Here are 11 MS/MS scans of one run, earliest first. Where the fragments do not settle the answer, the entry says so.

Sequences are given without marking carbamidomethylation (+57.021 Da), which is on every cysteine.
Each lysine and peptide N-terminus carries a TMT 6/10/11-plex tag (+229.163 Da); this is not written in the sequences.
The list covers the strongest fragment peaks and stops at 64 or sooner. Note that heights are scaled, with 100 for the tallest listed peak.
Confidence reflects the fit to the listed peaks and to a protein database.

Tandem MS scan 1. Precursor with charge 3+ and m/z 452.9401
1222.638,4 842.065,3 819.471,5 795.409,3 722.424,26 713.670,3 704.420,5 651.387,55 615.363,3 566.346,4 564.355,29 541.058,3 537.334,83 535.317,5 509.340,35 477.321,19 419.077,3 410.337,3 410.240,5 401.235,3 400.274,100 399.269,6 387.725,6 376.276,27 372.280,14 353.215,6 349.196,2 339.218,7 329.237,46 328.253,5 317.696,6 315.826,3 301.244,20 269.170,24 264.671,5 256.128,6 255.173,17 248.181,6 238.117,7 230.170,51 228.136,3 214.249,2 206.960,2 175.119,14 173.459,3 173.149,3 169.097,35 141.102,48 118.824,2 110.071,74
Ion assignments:
y(1): 376.28
y(5): 722.42
y(6): 819.47
y(6)(2+): 410.24
y(8)(2+): 535.32
b(2): 400.27
b(3): 537.33
b(3)(2+): 269.17
b(4)(2+): 317.70
y(5)-18: 704.42
y(6)-18(2+): 401.24
a(2): 372.28
a(3): 509.34
H immonium: 110.07
tag ion: 230.17
Candidates, best first:
* GLHPSTTGK isolated at M+1 [0.70]
* something else [0.30]

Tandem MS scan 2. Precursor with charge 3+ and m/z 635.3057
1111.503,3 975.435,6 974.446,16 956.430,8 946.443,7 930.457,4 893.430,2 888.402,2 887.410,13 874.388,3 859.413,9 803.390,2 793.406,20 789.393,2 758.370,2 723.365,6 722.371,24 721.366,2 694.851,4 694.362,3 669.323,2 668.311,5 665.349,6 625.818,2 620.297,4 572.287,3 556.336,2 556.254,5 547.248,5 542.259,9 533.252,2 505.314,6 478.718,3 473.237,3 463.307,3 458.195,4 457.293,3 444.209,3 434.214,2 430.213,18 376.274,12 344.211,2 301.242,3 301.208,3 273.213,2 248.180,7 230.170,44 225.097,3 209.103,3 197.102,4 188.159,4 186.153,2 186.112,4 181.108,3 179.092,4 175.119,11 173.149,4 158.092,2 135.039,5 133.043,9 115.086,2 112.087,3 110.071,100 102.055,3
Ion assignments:
y(1): 376.27
y(2): 505.31
y(3): 665.35
y(4): 722.37
y(5): 793.41
y(6): 930.46
b(2): 473.24
b(5): 758.37
b(6): 887.41
b(7): 974.45
b(8): 1111.50
b(8)(2+): 556.25
b(7)-18: 956.43
b(8)-18(2+): 547.25
a(6): 859.41
a(7): 946.44
int. HA-28: 181.11
int. SH-28: 197.10
int. HA: 209.10
int. SH: 225.10
E immonium: 102.06
H immonium: 110.07
C(cam) immonium: 133.04
tag ion: 230.17
Candidates, best first:
* T[Dehydrated]CVADESHAGCEK [0.55]
* TCVAD[Dehydrated]ESHAGCEK [0.30]
* something else [0.15]
These differ only in where the modification sits.

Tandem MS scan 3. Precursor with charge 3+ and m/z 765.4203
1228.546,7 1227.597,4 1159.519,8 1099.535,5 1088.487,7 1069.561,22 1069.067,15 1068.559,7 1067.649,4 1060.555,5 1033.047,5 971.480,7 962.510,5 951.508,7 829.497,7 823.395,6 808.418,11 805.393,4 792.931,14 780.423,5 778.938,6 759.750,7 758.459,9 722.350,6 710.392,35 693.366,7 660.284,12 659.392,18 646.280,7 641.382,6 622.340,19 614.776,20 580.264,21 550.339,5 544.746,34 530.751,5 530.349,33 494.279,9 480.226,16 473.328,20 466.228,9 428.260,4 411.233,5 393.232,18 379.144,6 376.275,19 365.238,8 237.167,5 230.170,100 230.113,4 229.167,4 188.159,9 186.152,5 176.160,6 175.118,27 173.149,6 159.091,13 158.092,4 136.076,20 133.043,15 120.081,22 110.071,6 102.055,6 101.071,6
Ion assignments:
y(1): 175.12
y(4): 428.26
y(7): 710.39
y(8): 1067.65
y(14)(2+): 951.51
b(1): 393.23
b(2): 494.28
b(3): 622.34
b(4): 808.42
b(5): 971.48
b(6): 1099.54
b(7): 1227.60
b(8)(2+): 792.93
b(12)(2+): 962.51
y(1)-17: 158.09
y(4)-17: 411.23
y(7)-17: 693.37
a(1): 365.24
a(4): 780.42
precursor-17(3+): 759.75
Q immonium: 101.07
Y immonium: 136.08
W immonium: 159.09
tag ion: 230.17
Candidates, best first:
* YTQWYQQKPGQGPVR [0.99]
Chemical formula: C100[13C]8H162N26[15N]2O27; Bonds covered: 11 of 14

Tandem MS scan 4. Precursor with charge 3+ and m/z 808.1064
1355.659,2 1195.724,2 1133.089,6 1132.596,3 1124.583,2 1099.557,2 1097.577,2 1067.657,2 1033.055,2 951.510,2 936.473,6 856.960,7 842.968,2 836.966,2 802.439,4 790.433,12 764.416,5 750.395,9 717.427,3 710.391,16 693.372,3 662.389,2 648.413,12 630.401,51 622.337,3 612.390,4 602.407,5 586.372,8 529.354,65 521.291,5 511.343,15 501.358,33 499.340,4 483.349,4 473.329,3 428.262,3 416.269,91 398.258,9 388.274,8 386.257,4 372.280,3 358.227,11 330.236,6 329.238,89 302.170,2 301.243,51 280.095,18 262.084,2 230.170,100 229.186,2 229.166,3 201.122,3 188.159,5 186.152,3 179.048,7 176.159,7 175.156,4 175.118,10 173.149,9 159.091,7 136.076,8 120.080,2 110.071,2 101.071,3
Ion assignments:
y(1): 175.12
y(4): 428.26
y(7): 710.39
y(8): 1067.66
y(9): 1195.72
y(10)(2+): 662.39
y(12)(2+): 836.97
y(14)(2+): 951.51
y(15)(2+): 1033.06
b(1): 358.23
b(2): 521.29
b(3): 622.34
b(4): 750.40
b(5): 936.47
b(6): 1099.56
b(8): 1355.66
b(9)(2+): 856.96
b(15)(2+): 1124.58
y(7)-17: 693.37
a(1): 330.24
precursor-17(3+): 802.44
Q immonium: 101.07
Y immonium: 136.08
W immonium: 159.09
tag ion: 230.17
Candidates, best first:
* QYTQWYQQKPGQGPVR [0.90]
Chemical formula: C105[13C]8H170N28[15N]2O29; Bonds covered: 11 of 15

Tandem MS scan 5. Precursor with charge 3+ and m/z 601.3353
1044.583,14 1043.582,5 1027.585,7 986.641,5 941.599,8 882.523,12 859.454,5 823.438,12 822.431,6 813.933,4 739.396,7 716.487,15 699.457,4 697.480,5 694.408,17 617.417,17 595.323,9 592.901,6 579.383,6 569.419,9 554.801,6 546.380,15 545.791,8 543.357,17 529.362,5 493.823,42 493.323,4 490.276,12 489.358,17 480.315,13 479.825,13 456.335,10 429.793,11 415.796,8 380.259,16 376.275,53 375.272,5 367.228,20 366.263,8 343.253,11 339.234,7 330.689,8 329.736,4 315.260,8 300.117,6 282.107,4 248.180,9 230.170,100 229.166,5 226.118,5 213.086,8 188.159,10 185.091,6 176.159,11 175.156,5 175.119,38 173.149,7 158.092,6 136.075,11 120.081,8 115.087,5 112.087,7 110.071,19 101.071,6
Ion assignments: none made
Candidates, best first: not identified

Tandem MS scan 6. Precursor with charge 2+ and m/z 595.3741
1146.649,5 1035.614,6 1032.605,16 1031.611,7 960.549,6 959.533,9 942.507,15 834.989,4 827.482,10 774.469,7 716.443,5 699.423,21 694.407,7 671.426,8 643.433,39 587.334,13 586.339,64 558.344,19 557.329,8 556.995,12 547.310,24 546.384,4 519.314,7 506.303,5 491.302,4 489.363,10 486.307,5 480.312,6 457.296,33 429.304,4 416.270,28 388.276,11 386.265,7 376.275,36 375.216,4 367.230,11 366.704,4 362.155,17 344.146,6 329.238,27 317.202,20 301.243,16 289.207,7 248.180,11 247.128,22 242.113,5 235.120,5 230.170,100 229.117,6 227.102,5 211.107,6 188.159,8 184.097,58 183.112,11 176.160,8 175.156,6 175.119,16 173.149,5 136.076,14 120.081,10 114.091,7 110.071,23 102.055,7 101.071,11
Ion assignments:
y(1): 376.28
y(2): 489.36
y(3): 546.38
y(4): 643.43
y(5): 774.47
b(1): 317.20
b(2): 416.27
b(3): 547.31
a(1): 289.21
a(2): 388.28
a(3): 519.31
tag ion: 230.17
Candidates, best first:
* SVMPGLK [0.99]
Chemical formula: C48[13C]8H98N10[15N]2O13S; Bonds covered: 6 of 6

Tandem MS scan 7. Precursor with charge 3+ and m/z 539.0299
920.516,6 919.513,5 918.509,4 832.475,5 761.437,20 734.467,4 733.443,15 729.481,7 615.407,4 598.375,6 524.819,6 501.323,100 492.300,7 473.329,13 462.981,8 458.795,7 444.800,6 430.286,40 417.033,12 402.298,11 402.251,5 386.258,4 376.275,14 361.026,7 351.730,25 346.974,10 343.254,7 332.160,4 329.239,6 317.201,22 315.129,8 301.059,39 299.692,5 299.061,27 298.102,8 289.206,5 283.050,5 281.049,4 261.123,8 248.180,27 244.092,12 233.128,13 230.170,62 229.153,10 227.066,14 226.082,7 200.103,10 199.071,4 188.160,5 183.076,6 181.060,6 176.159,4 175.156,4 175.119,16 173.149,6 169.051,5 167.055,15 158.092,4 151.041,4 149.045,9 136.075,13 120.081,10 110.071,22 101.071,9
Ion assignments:
y(2): 229.15
b(2)(2+): 351.73
b(3)(2+): 402.25
b(4)(2+): 458.80
tag ion: 230.17
Candidates, best first:
* KDTIIKPL [0.25]
* something else [0.75]

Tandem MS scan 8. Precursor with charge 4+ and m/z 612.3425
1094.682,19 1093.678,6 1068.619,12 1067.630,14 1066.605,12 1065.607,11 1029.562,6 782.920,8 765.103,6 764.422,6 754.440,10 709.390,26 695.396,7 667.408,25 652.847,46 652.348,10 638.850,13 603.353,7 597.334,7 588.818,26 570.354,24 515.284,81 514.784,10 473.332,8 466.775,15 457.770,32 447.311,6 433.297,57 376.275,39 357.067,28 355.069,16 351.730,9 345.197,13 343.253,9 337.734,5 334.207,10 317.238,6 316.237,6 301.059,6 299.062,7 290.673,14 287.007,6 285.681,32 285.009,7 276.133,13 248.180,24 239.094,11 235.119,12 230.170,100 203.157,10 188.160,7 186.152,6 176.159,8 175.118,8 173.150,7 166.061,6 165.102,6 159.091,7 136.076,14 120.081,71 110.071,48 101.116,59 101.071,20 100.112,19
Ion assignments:
y(1): 376.28
y(2): 433.30
y(3): 570.35
y(3)(2+): 285.68
y(4): 667.41
y(4)(2+): 334.21
y(5): 754.44
b(1): 345.20
b(2)(2+): 351.73
b(4)(2+): 457.77
b(5): 1029.56
b(5)(2+): 515.28
b(6)(2+): 588.82
b(7)(2+): 652.85
b(8)(2+): 709.39
b(9)(2+): 782.92
int. PH: 235.12
int. FQ: 276.13
Q immonium: 101.07
H immonium: 110.07
F immonium: 120.08
tag ion: 230.17
Candidates, best first:
* DKPDN[Deamidated]FQLFQSPHGK [0.60]
* DKPDNFQLFQSPHGK isolated at M+1 [0.15]
* DKPDNFQ[Deamidated]LFQSPHGK [0.05]
* something else [0.20]

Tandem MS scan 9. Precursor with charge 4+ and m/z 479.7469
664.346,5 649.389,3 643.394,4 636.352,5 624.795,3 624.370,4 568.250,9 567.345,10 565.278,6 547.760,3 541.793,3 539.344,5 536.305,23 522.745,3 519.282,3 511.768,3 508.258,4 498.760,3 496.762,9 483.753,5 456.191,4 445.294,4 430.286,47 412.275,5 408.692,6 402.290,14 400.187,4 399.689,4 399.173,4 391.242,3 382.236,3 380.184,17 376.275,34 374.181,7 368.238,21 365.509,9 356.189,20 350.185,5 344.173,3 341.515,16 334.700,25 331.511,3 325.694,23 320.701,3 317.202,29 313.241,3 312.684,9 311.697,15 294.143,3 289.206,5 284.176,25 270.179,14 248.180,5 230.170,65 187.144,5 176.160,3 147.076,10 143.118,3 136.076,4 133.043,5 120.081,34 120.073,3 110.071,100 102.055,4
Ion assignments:
y(1): 376.28
y(2): 536.31
y(3): 649.39
y(4)(2+): 408.69
y(7)(2+): 568.25
y(8)(2+): 624.80
b(1): 317.20
b(2): 430.29
b(3): 567.35
b(3)(2+): 284.18
b(4)(2+): 334.70
b(5)(2+): 391.24
y(2)-17: 519.28
y(4)-18(2+): 399.69
b(2)-18: 412.28
b(4)-18(2+): 325.69
b(5)-18(2+): 382.24
b(8)-18(2+): 541.79
a(1): 289.21
a(2): 402.29
a(3): 539.34
H immonium: 110.07
F immonium: 120.08
C(cam) immonium: 133.04
tag ion: 230.17
Candidates, best first:
* SLHTLFGDELCK, carrying a calcium ion in place of two protons (+37.947 Da) at an undetermined site [0.90]

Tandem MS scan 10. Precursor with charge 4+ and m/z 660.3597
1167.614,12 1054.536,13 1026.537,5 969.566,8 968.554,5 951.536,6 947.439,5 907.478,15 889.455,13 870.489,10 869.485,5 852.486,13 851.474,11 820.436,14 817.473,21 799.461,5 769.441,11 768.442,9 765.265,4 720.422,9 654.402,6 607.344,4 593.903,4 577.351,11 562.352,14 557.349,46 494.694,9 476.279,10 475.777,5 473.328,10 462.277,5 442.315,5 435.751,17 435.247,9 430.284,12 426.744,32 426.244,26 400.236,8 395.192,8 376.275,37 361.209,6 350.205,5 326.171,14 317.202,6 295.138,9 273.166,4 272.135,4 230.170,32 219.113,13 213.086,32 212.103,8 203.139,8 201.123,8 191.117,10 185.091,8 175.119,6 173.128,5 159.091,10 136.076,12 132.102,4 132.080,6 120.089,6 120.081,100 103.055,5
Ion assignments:
y(1): 376.28
y(2): 562.35
y(4): 720.42
y(5): 817.47
b(1): 317.20
b(2): 430.28
b(3): 577.35
b(5): 820.44
b(7): 1054.54
b(8): 1167.61
y(2)-17(2+): 273.17
y(5)-18: 799.46
y(5)-18(2+): 400.24
b(6)-18: 889.46
a(7): 1026.54
int. IPD: 326.17
F immonium: 120.08
W immonium: 159.09
tag ion: 230.17
Candidates, best first:
* SIFQDSFLIPDISEPGTWK [0.99]
Chemical formula: C118[13C]8H190N24[15N]2O35; Bonds covered: 10 of 18

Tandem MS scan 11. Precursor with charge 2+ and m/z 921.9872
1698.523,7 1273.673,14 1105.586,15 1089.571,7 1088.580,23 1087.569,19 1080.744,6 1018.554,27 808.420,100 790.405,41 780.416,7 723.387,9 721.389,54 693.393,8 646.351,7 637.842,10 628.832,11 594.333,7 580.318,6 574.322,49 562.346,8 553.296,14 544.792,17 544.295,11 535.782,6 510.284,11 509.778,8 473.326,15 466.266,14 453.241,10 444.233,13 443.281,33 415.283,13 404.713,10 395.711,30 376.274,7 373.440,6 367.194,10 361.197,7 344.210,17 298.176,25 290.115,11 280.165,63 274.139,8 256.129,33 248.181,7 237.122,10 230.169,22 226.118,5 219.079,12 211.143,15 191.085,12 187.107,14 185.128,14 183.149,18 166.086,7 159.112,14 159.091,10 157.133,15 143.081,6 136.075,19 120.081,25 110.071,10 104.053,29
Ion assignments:
y(1): 166.09
y(2): 237.12
b(1): 344.21
b(2): 443.28
b(3): 574.32
b(4): 721.39
b(5): 808.42
b(7): 1018.55
b(8): 1105.59
b(5)-18: 790.41
b(8)-18: 1087.57
b(8)-17: 1088.58
b(10)-18: 1273.67
a(2): 415.28
a(4): 693.39
int. AL-28: 157.13
int. SV-28: 159.11
int. PL-28: 183.15
int. AL: 185.13
int. SV: 187.11
int. SM-28: 191.09
int. PL: 211.14
int. SM: 219.08
int. SVS-18: 256.13
int. SVS: 274.14
int. SPL-18: 280.17
int. SMA: 290.12
int. SPL: 298.18
M immonium: 104.05
F immonium: 120.08
tag ion: 230.17
Candidates, best first:
* NVMFSPLSVSMALAF [0.99]
Chemical formula: C82[13C]4H136N17[15N]O22S2; Bonds covered: 9 of 14

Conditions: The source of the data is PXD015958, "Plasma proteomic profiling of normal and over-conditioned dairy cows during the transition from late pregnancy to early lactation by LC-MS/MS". The specimen is from Bos taurus. The proteins had been digested by trypsin. Instrument | Q Exactive Plus.